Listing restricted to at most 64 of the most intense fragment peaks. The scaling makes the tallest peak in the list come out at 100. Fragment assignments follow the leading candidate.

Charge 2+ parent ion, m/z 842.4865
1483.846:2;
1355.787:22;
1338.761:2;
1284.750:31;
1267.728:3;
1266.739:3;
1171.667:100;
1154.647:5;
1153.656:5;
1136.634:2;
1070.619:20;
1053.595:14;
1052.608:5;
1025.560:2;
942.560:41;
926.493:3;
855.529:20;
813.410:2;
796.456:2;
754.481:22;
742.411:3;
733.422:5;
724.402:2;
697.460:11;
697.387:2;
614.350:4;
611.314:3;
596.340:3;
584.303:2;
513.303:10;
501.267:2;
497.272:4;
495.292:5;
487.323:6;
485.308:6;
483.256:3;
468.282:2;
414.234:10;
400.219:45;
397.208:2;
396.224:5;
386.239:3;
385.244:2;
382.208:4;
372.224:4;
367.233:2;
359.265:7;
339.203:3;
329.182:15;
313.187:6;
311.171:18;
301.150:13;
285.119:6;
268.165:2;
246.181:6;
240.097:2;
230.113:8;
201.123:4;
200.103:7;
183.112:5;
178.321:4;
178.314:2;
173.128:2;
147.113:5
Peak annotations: y1 at 147.113 | y2 at 246.181 | y3 at 359.265 | y4 at 487.323 | y6 at 697.460 | y7 at 754.481 | y8 at 855.529 | y9 at 942.560 | y10 at 1070.619 | y11 at 1171.667 | y12 at 1284.750 | y13 at 1355.787 | y14 at 1483.846 | b2 at 201.123 | b3 at 329.182 | b4 at 400.219 | b5 at 513.303 | b6 at 614.350 | b7 at 742.411 | y10-H2O at 1052.608 | y10-NH3 at 1053.595 | y11-H2O at 1153.656 | y11-NH3 at 1154.647 | y12-H2O at 1266.739 | y12-NH3 at 1267.728 | y13-NH3 at 1338.761 | y14-H2O++ at 733.422 | b2-H2O at 183.112 | b3-H2O at 311.171 | b4-H2O at 382.208 | b5-H2O at 495.292 | b6-H2O at 596.340 | b7-H2O at 724.402 | a2 at 173.128 | a4 at 372.224 | a5 at 485.308 | int(QA) at 200.103 | int(TQ) at 230.113 | int(GPL) at 268.165 | int(TQA) at 301.150 | int(QAI) at 313.187 | int(PLQ) at 339.203 | int(GPLQ) at 396.224 | int(TQAI) at 414.234
Rank 1: VTQAITQSTGPLQLVK
Confidence: confident, 99%
Alternatives: none in contention
PTMs: none | Error: +1.0 ppm | Share of listed intensity explained: 91% | Bond coverage: 13 of 15 | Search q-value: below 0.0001

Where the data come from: Sample details: organism: Homo sapiens; method: Orbitrap Fusion Lumos, trypsin digest, EThcD. Proteolytic enzyme: trypsin. Fragmentation | HCD.